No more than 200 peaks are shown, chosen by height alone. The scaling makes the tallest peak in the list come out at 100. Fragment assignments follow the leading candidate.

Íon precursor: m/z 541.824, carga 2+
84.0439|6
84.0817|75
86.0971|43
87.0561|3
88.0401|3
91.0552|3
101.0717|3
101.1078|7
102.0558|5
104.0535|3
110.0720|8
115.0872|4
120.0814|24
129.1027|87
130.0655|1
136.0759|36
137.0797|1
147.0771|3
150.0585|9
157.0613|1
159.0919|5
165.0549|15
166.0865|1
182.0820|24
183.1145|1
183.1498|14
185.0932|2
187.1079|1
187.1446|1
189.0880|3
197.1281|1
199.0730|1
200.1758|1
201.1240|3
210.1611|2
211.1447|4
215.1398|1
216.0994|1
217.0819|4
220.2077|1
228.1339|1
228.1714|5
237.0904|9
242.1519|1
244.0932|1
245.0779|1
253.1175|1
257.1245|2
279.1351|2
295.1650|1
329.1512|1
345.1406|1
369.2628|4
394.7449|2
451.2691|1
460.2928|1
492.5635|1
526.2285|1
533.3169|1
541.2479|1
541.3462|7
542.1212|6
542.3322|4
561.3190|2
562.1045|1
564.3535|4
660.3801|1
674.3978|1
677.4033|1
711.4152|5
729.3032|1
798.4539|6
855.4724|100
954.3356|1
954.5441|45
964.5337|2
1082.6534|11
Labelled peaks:
imm. K-17	84.08
imm. L/I	86.10
a1	101.11
imm. F	120.08
imm. Y	136.08
imm. Y iso1	137.08
y1	182.08
a2	200.18
b2-18	210.16
b2-17	211.14
b2	228.17
y2	295.17
b7^2	394.74
y3	451.27
precursor-17^2	533.32
y4	564.35
y5	711.42
y6	798.45
y7	855.47
y8	954.54
First choice: KVGSFLRIY
Probability: 0.99
Other candidates: none in contention
Molecular formula: C52H83N13O12
Calculated mass: 1081.6284 Da
Bonds covered: 8 of 8
Observed mass: 1081.633 Da

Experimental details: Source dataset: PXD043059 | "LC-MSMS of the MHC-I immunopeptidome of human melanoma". Organism(s): Homo sapiens. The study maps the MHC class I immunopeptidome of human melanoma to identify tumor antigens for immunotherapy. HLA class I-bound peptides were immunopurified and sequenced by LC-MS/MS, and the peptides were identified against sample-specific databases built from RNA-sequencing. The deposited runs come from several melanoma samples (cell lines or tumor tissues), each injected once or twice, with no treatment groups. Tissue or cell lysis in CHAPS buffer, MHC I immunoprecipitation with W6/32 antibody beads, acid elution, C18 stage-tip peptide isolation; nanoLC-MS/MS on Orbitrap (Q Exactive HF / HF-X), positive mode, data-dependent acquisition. Sample conditions: extract: MHC class I immunoprecipitated peptides. The peptides were analyzed without enzymatic digestion.